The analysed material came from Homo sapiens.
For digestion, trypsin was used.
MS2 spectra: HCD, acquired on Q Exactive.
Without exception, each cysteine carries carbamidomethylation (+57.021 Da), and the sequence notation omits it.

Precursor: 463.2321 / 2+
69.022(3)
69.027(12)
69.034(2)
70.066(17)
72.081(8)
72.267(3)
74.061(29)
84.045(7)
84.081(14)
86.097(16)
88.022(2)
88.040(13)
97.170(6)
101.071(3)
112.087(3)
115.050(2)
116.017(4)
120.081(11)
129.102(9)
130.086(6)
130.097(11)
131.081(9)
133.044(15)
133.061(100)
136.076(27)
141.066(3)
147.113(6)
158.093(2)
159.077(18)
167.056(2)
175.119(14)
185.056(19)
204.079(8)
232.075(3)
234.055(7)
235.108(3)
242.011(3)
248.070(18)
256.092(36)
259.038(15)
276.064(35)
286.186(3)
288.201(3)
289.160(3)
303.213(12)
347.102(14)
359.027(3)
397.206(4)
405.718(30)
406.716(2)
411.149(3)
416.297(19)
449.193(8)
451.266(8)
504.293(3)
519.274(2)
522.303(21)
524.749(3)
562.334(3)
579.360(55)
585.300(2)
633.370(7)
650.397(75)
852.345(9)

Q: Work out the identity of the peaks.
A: y1 +K at 147.113, y2 +R at 303.213, y3 +L at 416.297, y4 +Y at 579.360, y5 +A at 650.397, y6++ +C at 405.718, b2 +DC at 276.064, b3 +A at 347.102, y1-H2O at 129.102, y1-NH3 at 130.086, y2-NH3 at 286.186, y4-NH3 at 562.334, y5-NH3 at 633.370, y6-NH3++ at 397.206, a1 at 88.040, a2 at 248.070, int. CA-CO at 204.079, int. CA at 232.075, int. AY at 235.108, int. AYLR at 504.293, immonium K-NH3 at 84.081, immonium L/I at 86.097, immonium R-NH3 at 112.087, immonium C(cam) at 133.044, immonium Y at 136.076

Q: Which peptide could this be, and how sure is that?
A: DCAYLRK
Estimated probability: 99%

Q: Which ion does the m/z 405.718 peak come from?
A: Ion y6++ is the peak at m/z 405.718: the last 6 residues (CAYLRK), charge 2+.

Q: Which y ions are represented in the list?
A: y1, y2, y3, y4, y5 and y6.

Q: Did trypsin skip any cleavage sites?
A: Missed cleavages: 1; C-terminal to R6.

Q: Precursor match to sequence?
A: theoretical_mz=463.2316; error=+1.0 ppm.